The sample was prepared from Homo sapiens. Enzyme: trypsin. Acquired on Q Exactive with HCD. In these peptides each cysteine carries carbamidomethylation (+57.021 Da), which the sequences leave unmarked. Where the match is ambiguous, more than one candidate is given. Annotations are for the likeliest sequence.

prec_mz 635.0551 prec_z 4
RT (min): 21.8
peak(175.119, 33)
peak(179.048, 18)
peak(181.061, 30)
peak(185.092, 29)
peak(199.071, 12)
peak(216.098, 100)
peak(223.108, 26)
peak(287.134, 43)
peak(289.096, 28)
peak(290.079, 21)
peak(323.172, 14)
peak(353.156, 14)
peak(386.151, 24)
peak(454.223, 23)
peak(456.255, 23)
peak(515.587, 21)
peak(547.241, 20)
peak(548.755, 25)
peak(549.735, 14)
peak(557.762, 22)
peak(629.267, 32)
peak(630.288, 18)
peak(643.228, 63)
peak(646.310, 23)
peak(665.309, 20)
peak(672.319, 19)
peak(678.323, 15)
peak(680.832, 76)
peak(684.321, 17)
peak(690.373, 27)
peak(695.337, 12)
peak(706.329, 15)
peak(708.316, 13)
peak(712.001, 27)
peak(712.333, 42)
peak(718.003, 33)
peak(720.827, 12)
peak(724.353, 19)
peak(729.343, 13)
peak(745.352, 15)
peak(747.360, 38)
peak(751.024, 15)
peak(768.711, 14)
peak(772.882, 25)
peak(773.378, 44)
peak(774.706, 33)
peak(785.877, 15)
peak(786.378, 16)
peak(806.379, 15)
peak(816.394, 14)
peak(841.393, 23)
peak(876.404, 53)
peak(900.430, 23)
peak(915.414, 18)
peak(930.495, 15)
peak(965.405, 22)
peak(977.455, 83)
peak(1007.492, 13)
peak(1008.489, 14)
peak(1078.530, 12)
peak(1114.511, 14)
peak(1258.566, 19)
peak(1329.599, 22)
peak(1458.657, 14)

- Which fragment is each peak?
  y1 +R 175.12 | y4 +EQD 547.24 | y5 +V 646.31 | y6 +T 747.36 | y7 +E 876.40 | y8 +T 977.46 | y9 +H 1114.51 | y9²⁺ 557.76 | y11 +GS 1258.57 | y12 +A 1329.60 | y12²⁺ 665.31 | y13²⁺ +Q 729.34 | y14²⁺ +I 785.88 | y16²⁺ +TQ 900.43 | y19³⁺ +GGH 684.32 | y20³⁺ +T 718.00 | y21³⁺ +V 751.02 | y22³⁺ +A 774.71 | b2 +SQ 216.10 | b3 +A 287.13 | y9-H2O²⁺ 548.76 | y13-NH3²⁺ 720.83 | y15-NH3²⁺ 841.39 | b2-NH3 199.07 | TGGH internal 353.16 | y14²⁺ isotope 786.38

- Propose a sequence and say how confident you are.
  SQAVTGGHTQIQAGSHTETVEQDR
Estimated probability: 99%

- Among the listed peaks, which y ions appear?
  y1, y4, y5, y6, y7, y8, y9, y11, y12, y13, y14, y16, y19, y20, y21 and y22.

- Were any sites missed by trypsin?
  No site was missed.